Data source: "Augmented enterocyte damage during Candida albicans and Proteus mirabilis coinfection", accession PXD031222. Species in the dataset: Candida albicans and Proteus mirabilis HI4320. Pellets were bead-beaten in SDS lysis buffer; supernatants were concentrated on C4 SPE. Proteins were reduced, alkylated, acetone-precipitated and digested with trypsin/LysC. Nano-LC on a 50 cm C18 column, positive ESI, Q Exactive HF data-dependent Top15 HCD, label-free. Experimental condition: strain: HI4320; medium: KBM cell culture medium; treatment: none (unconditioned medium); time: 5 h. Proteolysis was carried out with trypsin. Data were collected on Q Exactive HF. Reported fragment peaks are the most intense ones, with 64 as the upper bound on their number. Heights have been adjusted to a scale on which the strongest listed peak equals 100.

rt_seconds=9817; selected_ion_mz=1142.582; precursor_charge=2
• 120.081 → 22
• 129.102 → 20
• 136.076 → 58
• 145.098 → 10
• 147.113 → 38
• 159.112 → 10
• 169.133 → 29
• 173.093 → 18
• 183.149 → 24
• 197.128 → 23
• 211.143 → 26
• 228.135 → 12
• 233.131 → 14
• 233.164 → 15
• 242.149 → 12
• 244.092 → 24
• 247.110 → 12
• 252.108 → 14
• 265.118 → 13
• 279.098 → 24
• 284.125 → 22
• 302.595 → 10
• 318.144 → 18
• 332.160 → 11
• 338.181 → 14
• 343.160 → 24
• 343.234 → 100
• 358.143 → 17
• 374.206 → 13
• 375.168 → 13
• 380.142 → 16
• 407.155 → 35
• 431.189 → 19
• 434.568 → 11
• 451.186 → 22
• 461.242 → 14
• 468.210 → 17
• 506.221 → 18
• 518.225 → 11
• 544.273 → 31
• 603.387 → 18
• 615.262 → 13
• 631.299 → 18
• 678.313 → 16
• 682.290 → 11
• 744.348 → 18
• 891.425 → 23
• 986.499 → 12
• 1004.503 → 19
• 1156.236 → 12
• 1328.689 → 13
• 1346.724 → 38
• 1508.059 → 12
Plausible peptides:
1. ATYDQVM[Oxidation]LPIYSPADFIPVK (prob. 90%)
Mods: oxidation on M7
Chemical formula: C107H162N22O31S
Calculated monoisotopic mass: 2283.1497 Da
Backbone bonds with an ion: 7 of 19
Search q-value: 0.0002
Species: Proteus mirabilis
Precursor neutral mass: 2283.149 Da
Order taken from the database: A1-T2, Y3-D4, Q5-V6, M7-L8, P9-D15, F16-I17, P18-V19
Interpreted peaks: 120.081 Imm-F, 129.102 y1-H2O+, 136.076 Imm-Y, 145.098 a2+, 147.113 y1+, 173.093 b2+, 284.125 PAD internal, 318.144 b3-H2O+, 343.160 DQV internal, 343.234 y3+, 374.206 PIY internal, 375.168 QVM[Oxidation] internal, 407.155 YDQ internal, 451.186 b4+, 461.242 PIYS internal, 544.273 PADFI internal, 603.387 y5+, 678.313 b6+, 1346.724 y12+